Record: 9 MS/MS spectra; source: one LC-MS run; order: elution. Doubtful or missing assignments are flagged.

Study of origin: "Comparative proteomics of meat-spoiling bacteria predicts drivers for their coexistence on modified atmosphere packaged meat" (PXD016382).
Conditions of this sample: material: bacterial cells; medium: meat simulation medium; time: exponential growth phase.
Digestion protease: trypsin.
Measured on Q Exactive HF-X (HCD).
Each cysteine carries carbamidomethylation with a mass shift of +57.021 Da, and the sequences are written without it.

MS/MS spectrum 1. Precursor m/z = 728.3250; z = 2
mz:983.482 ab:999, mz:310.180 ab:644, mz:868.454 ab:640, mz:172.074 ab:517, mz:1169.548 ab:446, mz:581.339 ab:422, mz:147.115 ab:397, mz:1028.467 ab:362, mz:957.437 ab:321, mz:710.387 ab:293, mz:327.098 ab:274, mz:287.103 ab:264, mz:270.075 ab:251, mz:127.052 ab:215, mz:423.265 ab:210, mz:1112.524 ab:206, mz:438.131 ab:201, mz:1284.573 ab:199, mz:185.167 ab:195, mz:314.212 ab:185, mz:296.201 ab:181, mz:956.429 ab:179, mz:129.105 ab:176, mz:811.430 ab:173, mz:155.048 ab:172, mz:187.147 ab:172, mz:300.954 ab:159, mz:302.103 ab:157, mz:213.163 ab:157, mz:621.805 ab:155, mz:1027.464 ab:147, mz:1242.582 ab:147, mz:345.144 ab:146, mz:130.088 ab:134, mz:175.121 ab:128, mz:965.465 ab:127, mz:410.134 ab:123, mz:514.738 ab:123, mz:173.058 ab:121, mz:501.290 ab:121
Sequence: not identified
Precursor neutral mass: 1454.635 Da

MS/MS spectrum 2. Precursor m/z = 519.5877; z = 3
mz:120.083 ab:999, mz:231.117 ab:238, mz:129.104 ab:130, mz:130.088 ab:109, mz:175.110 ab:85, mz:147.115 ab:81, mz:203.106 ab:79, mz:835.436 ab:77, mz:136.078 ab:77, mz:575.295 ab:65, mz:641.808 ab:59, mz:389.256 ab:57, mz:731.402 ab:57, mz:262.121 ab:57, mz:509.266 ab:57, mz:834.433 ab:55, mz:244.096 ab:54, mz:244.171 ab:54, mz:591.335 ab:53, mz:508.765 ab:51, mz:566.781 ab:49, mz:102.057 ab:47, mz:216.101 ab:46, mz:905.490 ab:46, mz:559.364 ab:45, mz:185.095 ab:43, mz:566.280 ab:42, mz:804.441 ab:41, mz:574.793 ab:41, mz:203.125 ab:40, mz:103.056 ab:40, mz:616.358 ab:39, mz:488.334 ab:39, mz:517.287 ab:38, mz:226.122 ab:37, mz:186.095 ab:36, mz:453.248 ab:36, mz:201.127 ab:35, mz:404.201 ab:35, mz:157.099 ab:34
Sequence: no reliable match
Precursor neutral mass: 1555.741 Da

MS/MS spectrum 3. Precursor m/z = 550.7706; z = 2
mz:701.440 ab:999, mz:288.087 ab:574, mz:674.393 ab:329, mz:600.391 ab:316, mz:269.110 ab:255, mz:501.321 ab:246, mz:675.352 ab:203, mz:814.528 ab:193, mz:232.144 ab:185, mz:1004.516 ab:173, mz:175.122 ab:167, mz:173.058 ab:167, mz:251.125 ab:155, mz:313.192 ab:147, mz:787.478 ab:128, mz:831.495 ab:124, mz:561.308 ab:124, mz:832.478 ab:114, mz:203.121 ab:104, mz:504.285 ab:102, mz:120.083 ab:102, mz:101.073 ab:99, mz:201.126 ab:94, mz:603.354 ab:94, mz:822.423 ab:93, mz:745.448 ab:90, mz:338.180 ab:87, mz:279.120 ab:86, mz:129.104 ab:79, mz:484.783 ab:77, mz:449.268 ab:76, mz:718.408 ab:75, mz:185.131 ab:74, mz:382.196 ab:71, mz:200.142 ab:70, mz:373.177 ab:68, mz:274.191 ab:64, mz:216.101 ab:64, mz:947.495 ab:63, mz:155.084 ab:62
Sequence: FMFPNTTSR [more likely than not]
Precursor neutral mass: 1099.527 Da
Peak annotations: 120.083 is immonium F, 175.122 is y1, 251.125 is a2, 279.120 is b2, 338.180 is y6^2+, 675.352 is y6, 822.423 is y7
Probable co-eluting peptide: DGDITVNIVR, 2+, precursor 551.31. Ions: 173.058 is b2, 274.191 is y2, 288.087 is b3, 501.321 is y4, 600.391 is y5, 701.440 is y6, 814.528 is y7

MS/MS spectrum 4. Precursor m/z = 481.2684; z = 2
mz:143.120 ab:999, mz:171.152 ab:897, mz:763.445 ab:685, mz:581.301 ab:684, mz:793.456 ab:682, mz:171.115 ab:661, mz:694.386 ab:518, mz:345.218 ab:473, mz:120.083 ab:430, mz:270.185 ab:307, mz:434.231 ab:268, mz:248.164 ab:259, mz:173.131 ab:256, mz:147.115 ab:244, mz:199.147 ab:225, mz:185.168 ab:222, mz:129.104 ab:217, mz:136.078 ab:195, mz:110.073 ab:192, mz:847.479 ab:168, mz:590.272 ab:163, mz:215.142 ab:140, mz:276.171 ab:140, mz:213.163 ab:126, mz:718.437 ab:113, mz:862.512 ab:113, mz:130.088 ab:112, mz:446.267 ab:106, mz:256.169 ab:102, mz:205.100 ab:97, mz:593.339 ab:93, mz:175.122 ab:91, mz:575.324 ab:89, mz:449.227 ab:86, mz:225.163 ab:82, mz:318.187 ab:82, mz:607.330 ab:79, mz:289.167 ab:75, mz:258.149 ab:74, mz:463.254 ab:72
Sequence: no reliable match
Precursor neutral mass: 960.522 Da

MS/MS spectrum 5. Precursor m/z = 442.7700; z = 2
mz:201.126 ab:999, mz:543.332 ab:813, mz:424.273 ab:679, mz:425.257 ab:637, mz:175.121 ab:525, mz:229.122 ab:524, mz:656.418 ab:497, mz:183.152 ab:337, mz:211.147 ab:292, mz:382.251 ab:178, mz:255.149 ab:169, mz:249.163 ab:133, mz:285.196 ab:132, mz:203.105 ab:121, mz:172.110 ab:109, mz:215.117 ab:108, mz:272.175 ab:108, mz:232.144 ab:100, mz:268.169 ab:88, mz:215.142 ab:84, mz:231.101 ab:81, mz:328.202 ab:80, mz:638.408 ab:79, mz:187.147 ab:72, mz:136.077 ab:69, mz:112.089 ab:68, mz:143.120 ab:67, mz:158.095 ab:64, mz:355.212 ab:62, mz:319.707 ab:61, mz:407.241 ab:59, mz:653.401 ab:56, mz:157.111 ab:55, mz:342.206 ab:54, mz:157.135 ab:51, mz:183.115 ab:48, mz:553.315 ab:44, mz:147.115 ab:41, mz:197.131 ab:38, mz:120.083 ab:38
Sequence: DLLTGLPR [about even]
Precursor neutral mass: 883.525 Da
Peak annotations: 112.089 is immonium R-NH3, 157.111 is y1-H2O, 158.095 is y1-NH3, 175.121 is y1, 183.152 is int(LP-CO), 187.147 is int(LT-CO), 197.131 is int(LT-H2O), 201.126 is a2, 211.147 is int(LP), 215.142 is int(LT), 229.122 is b2, 255.149 is y2-NH3, 268.169 is int(GLP), 272.175 is y2, 319.707 is y6-H2O^2+, 342.206 is b3, 424.273 is y4-H2O, 425.257 is y4-NH3, 543.332 is y5, 638.408 is y6-H2O, 656.418 is y6

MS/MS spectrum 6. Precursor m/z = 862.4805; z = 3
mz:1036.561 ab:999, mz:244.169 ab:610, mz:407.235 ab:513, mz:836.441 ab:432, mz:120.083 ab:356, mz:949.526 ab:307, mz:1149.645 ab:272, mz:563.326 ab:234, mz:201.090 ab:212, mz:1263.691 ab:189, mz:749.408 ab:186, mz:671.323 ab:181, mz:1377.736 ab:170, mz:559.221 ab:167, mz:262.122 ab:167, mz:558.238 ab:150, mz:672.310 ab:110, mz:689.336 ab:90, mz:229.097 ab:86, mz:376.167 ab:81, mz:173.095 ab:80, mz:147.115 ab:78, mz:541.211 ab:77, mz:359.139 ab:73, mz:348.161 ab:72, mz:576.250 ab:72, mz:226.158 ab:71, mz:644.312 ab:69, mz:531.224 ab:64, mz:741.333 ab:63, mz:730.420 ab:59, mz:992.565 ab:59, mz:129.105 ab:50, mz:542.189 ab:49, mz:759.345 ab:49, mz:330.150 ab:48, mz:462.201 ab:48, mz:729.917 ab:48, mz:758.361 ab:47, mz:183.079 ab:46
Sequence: no reliable match
Precursor neutral mass: 2584.420 Da

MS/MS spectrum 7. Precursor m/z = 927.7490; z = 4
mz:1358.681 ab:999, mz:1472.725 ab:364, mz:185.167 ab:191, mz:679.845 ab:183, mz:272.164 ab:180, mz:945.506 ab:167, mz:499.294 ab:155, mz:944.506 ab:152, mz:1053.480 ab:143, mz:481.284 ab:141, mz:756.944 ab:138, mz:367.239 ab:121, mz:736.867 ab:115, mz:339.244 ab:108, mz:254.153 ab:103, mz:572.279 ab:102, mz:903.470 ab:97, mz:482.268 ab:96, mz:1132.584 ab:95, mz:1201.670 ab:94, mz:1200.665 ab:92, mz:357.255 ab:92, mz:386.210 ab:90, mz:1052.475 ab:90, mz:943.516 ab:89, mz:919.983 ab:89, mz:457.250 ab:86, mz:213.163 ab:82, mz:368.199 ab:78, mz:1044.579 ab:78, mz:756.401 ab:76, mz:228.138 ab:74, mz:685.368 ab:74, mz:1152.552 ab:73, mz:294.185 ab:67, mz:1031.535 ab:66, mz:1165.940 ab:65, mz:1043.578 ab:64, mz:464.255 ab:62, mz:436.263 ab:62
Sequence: no peptide assigned
Precursor neutral mass: 3706.967 Da

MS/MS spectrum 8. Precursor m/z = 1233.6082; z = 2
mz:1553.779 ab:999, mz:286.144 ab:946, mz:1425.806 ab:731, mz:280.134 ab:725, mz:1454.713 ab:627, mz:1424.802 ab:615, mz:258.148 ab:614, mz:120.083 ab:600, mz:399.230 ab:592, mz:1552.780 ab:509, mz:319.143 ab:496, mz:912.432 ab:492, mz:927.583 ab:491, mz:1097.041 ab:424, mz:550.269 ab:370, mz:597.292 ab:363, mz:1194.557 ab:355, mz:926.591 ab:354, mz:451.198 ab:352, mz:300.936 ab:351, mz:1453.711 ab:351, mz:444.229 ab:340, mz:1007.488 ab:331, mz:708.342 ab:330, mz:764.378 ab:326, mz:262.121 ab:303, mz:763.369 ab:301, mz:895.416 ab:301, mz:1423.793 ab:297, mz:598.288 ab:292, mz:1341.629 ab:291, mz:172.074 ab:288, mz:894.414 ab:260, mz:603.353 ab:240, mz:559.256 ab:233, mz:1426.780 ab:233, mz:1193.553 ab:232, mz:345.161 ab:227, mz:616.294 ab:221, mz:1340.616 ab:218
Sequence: none found
Precursor neutral mass: 2465.202 Da

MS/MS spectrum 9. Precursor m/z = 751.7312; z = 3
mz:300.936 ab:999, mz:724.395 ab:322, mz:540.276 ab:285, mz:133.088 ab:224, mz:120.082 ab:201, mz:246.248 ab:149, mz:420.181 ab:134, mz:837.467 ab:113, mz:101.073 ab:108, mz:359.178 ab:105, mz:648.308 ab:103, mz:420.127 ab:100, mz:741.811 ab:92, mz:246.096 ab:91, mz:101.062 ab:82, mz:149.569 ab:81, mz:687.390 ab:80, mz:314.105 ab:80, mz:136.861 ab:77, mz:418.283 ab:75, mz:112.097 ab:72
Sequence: not identified
Precursor neutral mass: 2252.172 Da